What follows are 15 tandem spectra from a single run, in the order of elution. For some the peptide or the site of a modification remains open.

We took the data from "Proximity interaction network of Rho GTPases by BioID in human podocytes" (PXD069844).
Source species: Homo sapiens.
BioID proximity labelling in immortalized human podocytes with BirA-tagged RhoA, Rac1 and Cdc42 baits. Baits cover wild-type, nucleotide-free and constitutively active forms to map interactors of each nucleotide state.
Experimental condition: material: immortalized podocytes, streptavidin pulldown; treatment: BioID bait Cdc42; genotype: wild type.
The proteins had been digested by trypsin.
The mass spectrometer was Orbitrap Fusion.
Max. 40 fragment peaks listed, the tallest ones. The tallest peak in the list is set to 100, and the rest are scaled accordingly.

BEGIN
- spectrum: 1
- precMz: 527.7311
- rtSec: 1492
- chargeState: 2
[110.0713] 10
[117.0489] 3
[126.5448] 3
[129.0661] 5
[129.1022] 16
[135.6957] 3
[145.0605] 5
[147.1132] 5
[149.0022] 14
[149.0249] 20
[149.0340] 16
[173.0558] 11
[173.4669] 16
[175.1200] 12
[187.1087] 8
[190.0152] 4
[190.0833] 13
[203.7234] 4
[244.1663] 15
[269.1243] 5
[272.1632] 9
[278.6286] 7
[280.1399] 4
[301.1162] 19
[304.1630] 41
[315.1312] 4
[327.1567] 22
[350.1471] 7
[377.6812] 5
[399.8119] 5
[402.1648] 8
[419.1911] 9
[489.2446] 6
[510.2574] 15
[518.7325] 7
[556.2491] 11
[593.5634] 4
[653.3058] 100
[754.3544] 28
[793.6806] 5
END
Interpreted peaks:
175.1200  y1 +R
304.1630  y2 +E
419.1911  y3 +D
556.2491  y4 +H
278.6286  y4++
653.3058  y5 +P
327.1567  y5++
754.3544  y6 +T
377.6812  y6++
173.0558  b2 +DG
301.1162  b3 +Q
402.1648  b4 +T
145.0605  a2
518.7325  precursor-H2O++
350.1471  internal-PHD
110.0713  immonium H
Candidate sequences: {"DGQTPHDER": 0.99}
Monoisotopic mass: 1053.4476 Da | Explained intensity: 60% | Protein's organism: Homo sapiens | Stretches of unproven order: D1-G2

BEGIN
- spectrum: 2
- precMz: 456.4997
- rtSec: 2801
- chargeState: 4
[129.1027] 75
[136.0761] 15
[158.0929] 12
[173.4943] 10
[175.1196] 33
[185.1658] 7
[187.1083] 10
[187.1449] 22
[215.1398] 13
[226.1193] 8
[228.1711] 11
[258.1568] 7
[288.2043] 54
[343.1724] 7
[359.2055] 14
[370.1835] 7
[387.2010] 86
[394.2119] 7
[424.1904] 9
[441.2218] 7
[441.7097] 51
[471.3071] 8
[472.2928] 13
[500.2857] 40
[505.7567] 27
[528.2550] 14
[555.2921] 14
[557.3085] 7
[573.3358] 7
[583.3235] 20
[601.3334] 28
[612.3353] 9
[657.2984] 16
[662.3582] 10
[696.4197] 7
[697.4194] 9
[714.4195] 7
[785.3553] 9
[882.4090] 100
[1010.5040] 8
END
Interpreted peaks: none made
Candidate sequences: no reliable match

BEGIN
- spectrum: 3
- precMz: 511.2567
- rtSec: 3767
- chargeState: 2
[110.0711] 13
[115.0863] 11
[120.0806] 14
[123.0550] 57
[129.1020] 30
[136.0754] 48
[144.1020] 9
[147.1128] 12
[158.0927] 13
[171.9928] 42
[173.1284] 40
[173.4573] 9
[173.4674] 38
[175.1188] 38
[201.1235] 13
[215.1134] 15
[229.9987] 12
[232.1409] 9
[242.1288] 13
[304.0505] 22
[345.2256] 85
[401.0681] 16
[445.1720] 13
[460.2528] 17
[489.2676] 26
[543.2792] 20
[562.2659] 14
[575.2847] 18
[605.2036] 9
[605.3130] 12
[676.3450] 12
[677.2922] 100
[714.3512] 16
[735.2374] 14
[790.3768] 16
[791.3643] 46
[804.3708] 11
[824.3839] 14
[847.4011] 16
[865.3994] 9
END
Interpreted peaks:
175.1188  y1 +R
232.1409  y2 +G
345.2256  y3 +I
460.2528  y4 +D
575.2847  y5 +D
562.2659  b4
677.2922  b5 +D
790.3768  b6 +I
847.4011  b7 +G
158.0927  y1-NH3
215.1134  y2-NH3
714.3512  y6-NH3
136.0754  immonium Y
Candidate sequences: {"(+27.99)-VYRDDIGR": 0.80}

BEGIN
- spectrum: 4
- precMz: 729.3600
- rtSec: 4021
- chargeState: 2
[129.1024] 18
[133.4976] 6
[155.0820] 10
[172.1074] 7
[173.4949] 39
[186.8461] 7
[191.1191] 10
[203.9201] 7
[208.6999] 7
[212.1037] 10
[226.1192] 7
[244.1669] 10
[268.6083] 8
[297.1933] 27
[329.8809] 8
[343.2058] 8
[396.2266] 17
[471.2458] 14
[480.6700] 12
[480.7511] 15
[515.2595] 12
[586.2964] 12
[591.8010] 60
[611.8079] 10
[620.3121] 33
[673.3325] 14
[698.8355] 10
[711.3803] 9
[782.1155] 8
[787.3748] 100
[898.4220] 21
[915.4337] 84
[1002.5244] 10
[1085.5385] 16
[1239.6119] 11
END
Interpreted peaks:
343.2058  y3 +PAR
515.2595  y5 +GS(+27.99)
586.2964  y6 +A
673.3325  y7 +S
787.3748  y9 +GG
915.4337  y10 +Q
1085.5385  y12 +GL
591.8010  y13++ +P
1239.6119  y14 +G
620.3121  y14++
191.1191  a2
155.0820  internal-GP
212.1037  internal-GPG
396.2266  internal-PGLQ
Candidate sequences: {"AFGPGLQGGSAGS(+27.99)PAR": 0.85}
Monoisotopic mass: 1456.7059 Da | Explained intensity: 60% | Protein's organism: Homo sapiens | Stretches of unproven order: A1-F2, G5-L6, G12-S13, P14-R16

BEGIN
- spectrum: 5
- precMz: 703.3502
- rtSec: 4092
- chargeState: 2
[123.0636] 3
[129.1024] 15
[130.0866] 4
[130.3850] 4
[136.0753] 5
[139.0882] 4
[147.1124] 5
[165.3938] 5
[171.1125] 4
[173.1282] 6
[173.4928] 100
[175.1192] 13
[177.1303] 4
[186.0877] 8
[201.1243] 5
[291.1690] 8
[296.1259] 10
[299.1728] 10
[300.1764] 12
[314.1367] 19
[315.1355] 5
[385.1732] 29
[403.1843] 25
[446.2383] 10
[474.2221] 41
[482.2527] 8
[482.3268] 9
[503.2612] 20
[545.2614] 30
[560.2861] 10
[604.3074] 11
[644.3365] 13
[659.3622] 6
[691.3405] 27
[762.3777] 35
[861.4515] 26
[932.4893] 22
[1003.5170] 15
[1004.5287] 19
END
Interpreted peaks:
175.1192  y1 +R
446.2383  y4 +PSS
503.2612  y5 +G
604.3074  y6 +T
691.3405  y7 +S
762.3777  y8 +A
861.4515  y9 +V
932.4893  y10 +A
1003.5170  y11 +A
403.1843  b4
474.2221  b5 +A
545.2614  b6 +A
644.3365  b7 +V
314.1367  b3-H2O
385.1732  b4-H2O
171.1125  internal-AV
1004.5287  y11 isotope
Candidate sequences: {"(+27.99)-TTTAAAVASTGPSSR": 0.90}
Monoisotopic mass: 1404.6845 Da | Explained intensity: 59% | Protein's organism: Homo sapiens | Stretches of unproven order: T1-A4, P12-S14

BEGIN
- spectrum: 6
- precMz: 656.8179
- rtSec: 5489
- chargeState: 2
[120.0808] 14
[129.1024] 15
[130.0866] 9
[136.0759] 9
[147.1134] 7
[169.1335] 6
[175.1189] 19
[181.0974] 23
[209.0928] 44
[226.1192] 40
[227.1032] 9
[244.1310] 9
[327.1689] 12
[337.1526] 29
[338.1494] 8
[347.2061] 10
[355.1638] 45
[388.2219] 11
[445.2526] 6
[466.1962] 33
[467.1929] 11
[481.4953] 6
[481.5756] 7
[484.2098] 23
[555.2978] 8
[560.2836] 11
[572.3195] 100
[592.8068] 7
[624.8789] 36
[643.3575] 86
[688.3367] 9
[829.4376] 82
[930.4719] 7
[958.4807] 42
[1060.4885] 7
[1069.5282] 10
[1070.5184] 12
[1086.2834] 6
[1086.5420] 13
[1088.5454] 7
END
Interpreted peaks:
175.1189  y1 +R
347.2061  y3 +TA
572.3195  y5 +PQ
643.3575  y6 +A
829.4376  y7 +W
958.4807  y8 +E
1086.5420  y9 +Q
227.1032  b2 +(+27.99)-TP
355.1638  b3 +Q
484.2098  b4 +E
555.2978  y5-NH3
209.0928  b2-H2O
337.1526  b3-H2O
466.1962  b4-H2O
327.1689  a3
226.1192  internal-PQ
Candidate sequences: {"(+27.99)-TPQEWAPQTAR": 0.90}
Monoisotopic mass: 1311.6208 Da | Explained intensity: 70% | Protein's organism: Homo sapiens | Stretches of unproven order: T1-P2, P7-Q8, T9-A10

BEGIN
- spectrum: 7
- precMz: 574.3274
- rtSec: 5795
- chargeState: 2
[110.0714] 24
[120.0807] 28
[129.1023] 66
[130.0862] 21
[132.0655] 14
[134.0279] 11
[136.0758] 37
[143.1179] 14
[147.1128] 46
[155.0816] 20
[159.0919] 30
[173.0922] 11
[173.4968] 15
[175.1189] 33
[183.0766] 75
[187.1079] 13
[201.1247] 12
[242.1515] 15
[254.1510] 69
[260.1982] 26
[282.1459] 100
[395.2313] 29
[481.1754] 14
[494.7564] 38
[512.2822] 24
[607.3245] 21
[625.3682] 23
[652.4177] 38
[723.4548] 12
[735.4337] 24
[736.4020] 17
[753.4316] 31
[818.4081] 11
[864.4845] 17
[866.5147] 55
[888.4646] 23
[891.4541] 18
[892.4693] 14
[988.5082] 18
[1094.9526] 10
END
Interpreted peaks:
147.1128  y1 +K
260.1982  y2 +L
512.2822  y4 +HD
625.3682  y5 +L
753.4316  y6 +Q
866.5147  y7 +L
183.0766  b2 +(+27.99)-GP
282.1459  b3 +V
395.2313  b4 +L
888.4646  b8
129.1023  y1-H2O
130.0862  y1-NH3
736.4020  y6-NH3
155.0816  a2
254.1510  a3
242.1515  internal-LQ
110.0714  immonium H
Candidate sequences: {"(+27.99)-GPVLQLHDLK": 0.85}
Monoisotopic mass: 1146.6397 Da | Explained intensity: 59% | Protein's organism: Homo sapiens | Stretches of unproven order: G1-P2, H7-D8

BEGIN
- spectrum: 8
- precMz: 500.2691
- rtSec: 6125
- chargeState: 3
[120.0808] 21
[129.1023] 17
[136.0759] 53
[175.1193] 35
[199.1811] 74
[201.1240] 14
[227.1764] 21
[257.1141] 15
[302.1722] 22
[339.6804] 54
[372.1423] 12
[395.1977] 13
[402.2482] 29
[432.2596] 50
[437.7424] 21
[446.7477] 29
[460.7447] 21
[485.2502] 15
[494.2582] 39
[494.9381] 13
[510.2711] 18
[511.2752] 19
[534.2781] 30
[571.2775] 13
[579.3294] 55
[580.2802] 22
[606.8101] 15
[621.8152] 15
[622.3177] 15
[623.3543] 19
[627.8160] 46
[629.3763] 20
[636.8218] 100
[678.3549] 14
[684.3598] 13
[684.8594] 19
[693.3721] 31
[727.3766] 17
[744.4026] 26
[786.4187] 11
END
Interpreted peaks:
175.1193  y1 +R
432.2596  y4 +GIS
579.3294  y5 +F
580.2802  y10++
636.8218  y11++ +I
693.3721  y12++ +I
227.1764  b2 +LI
678.3549  b6
339.6804  b6++
460.7447  b8++ +EI
534.2781  b9++ +F
571.2775  y10-H2O++
627.8160  y11-H2O++
684.3598  y12-H2O++
395.1977  b7-H2O++
199.1811  a2
201.1240  internal-IS
120.0808  immonium F
684.8594  y12-H2O++ isotope
Candidate sequences: {"LIIGDKEIFGISR, carrying a calcium ion in place of two protons (+37.947 Da) at an undetermined site": 0.90}
Protein's organism: Escherichia coli

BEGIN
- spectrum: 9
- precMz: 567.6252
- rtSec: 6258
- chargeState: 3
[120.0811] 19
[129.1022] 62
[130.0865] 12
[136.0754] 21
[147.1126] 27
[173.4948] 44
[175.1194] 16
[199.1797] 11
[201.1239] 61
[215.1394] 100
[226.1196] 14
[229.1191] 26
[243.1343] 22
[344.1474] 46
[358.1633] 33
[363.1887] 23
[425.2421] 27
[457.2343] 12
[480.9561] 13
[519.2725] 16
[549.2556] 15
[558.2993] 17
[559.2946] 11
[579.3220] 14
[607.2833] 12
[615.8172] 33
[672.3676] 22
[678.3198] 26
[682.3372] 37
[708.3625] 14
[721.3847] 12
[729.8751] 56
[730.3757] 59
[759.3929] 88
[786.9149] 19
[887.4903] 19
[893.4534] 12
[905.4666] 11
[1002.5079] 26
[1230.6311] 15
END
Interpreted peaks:
175.1194  y1 +R
905.4666  y6
1002.5079  y7 +P
558.2993  y8++ +I
672.3676  y10++ +DI
229.1191  b2 +LD
358.1633  b3 +E
682.3372  b11++
201.1239  a2
120.0811  immonium F
136.0754  immonium Y
Candidate sequences: {"LDEDIIPELRFYR, carrying a sodium ion in place of a proton (+21.982 Da) at an undetermined site": 0.75, "LDEIDIPELRFYR, carrying a sodium ion in place of a proton (+21.982 Da) at an undetermined site": 0.15}
The order of two neighbouring residues is in doubt.

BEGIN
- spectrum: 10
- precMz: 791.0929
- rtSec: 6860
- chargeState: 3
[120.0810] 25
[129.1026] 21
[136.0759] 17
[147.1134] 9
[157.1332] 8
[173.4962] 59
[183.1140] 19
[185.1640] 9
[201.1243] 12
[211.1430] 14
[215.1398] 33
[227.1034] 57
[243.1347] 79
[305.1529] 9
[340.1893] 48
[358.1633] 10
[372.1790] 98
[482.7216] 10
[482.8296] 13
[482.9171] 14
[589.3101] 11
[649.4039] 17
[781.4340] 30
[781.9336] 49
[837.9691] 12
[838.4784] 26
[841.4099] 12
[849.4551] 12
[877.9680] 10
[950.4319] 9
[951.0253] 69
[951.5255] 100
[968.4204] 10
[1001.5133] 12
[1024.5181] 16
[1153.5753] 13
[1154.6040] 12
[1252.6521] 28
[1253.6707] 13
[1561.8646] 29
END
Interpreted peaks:
147.1134  y1 +K
1024.5181  y8
1153.5753  y9 +E
1252.6521  y10 +V
1561.8646  y13 +PLV
781.4340  y13++
837.9691  y14++ +L
951.0253  y16++ +PE
243.1347  b2 +IE
372.1790  b3 +E
129.1026  y1-H2O
215.1398  a2
227.1034  internal-PE
340.1893  internal-PEL
358.1633  internal-EEV
136.0759  immonium Y
781.9336  y13++ isotope
951.5255  y16++ isotope
Candidate sequences: {"IEEVPELPLVVEDKVEGYK(+58.01)K": 0.20, "IEEVPELPLVVEDK(+58.01)VEGYKK": 0.20}
Same sequence; the site is what is uncertain.

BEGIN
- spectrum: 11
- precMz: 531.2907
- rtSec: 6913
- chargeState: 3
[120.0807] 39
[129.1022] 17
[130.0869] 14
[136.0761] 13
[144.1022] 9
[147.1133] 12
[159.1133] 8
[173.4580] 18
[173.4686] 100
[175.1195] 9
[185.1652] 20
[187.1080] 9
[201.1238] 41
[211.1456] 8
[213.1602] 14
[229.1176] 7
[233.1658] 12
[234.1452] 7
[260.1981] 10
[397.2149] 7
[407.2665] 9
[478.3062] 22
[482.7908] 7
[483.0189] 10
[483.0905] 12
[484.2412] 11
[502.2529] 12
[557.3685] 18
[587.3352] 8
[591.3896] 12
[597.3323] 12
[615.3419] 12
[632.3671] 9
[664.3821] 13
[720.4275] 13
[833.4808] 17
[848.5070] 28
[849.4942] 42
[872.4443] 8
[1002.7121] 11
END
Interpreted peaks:
147.1133  y1 +K
260.1981  y2 +L
407.2665  y3 +F
478.3062  y4 +A
591.3896  y5 +I
720.4275  y6 +E
502.2529  b4
615.3419  b5 +L
872.4443  b7 +QE
129.1022  y1-H2O
130.0869  y1-NH3
397.2149  b3-H2O
484.2412  b4-H2O
597.3323  b5-H2O
159.1133  a1
120.0807  immonium F
Candidate sequences: {"K(+58.01)VESLQEEIAFLK": 0.75}

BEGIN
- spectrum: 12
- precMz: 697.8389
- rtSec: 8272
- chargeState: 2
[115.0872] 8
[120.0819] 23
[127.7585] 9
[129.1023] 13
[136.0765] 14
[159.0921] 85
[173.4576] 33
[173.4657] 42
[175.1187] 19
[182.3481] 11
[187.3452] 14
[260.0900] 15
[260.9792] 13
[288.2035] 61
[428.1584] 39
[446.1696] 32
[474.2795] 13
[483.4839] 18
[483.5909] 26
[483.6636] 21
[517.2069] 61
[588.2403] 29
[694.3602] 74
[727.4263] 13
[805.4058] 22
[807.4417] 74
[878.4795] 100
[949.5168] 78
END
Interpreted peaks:
175.1187  y1 +R
288.2035  y2 +I
694.3602  y5 +YQD
807.4417  y6 +I
878.4795  y7 +A
949.5168  y8 +A
260.0900  b3 +(+27.99)-SGS
446.1696  b4 +W
517.2069  b5 +A
588.2403  b6 +A
428.1584  b4-H2O
136.0765  immonium Y
159.0921  immonium W
Candidate sequences: {"(+27.99)-SGSWAAIYQDIR": 0.85}
Monoisotopic mass: 1393.6626 Da | Explained intensity: 71% | Protein's organism: Homo sapiens | Stretches of unproven order: S1-S3, Y8-D10

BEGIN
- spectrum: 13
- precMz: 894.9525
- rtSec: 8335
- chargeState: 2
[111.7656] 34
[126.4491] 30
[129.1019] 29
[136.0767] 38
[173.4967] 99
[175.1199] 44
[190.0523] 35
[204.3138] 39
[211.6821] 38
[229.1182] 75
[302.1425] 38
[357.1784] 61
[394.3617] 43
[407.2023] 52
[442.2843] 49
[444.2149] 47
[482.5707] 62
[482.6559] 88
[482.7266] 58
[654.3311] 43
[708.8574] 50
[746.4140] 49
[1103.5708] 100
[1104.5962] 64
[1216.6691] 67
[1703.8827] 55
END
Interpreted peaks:
175.1199  y1 +R
746.4140  y6
1103.5708  y9 +DEI
1216.6691  y10 +L
229.1182  b2 +(+27.99)-SL
357.1784  b3 +Q
444.2149  b4 +S
Candidate sequences: {"(+27.99)-SLQSELDEINKELSR": 0.60, "S(+27.99)LQSELDEINKELSR": 0.25}
Same sequence; the site is what is uncertain.
Protein's organism: Homo sapiens

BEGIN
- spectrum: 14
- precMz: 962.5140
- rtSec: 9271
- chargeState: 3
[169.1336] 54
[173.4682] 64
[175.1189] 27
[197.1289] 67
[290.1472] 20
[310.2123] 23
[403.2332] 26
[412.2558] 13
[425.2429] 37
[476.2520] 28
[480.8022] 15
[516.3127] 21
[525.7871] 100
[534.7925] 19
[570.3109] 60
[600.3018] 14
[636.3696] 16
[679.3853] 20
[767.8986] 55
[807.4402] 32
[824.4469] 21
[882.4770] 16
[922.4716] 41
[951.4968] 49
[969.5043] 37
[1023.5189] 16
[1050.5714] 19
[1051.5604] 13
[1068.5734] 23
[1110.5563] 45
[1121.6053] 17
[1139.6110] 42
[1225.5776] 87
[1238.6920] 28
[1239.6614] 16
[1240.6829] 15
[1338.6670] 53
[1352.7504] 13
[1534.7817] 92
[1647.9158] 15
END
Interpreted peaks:
175.1189  y1 +R
290.1472  y2 +D
403.2332  y3 +L
516.3127  y4 +L
679.3853  y5 +Y
807.4402  y6 +Q
922.4716  y7 +N(+0.98)
1023.5189  y8 +T
1110.5563  y9 +S
1225.5776  y10 +D
1338.6670  y11 +I
1534.7817  y13 +PV
767.8986  y13++
824.4469  y14++ +L
412.2558  b4
882.4770  b9
969.5043  b10 +S
1068.5734  b11 +V
1139.6110  b12 +A
1238.6920  b13 +V
636.3696  b6-NH3
951.4968  b10-H2O
1050.5714  b11-H2O
1051.5604  b11-NH3
1121.6053  b12-H2O
169.1336  internal-PV-CO
197.1289  internal-PV
310.2123  internal-VLP
425.2429  internal-PVID
Candidate sequences: {"QILGQLDGGSVAVLPVIDSTN(+0.98)QYLLDR": 0.95}
Monoisotopic mass: 2884.5182 Da | Explained intensity: 74% | Protein's organism: Escherichia coli | Stretches of unproven order: Q1-G4, Q5-G9, P15-V16

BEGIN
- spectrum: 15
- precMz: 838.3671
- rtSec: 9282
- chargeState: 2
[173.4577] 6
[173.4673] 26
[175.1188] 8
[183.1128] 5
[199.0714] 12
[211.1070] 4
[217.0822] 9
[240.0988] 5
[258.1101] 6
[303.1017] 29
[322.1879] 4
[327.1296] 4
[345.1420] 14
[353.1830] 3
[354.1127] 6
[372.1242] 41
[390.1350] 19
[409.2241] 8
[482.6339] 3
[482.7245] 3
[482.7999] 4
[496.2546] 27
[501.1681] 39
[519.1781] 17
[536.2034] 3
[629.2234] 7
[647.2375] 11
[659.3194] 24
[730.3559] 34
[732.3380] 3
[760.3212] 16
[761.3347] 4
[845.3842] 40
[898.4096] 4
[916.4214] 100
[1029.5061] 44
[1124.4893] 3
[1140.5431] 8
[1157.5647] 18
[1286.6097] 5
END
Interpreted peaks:
175.1188  y1 +R
322.1879  y2 +F
409.2241  y3 +S
496.2546  y4 +S
659.3194  y5 +Y
730.3559  y6 +A
845.3842  y7 +D
916.4214  y8 +A
1029.5061  y9 +I
1157.5647  y10 +Q
1286.6097  y11 +E
303.1017  b2 +(+27.99)-C(+58.01)L
390.1350  b3 +S
519.1781  b4 +E
647.2375  b5 +Q
760.3212  b6 +I
898.4096  y8-H2O
1140.5431  y10-NH3
372.1242  b3-H2O
501.1681  b4-H2O
629.2234  b5-H2O
199.0714  internal-SE-H2O
217.0822  internal-SE
240.0988  internal-EQ-H2O
258.1101  internal-EQ
327.1296  internal-SEQ-H2O
345.1420  internal-SEQ
Candidate sequences: {"(+27.99)-C(+58.01)LSEQIADAYSSFR": 0.90}
Monoisotopic mass: 1674.7196 Da | Explained intensity: 88% | Protein's organism: Homo sapiens | Stretches of unproven order: C1-L2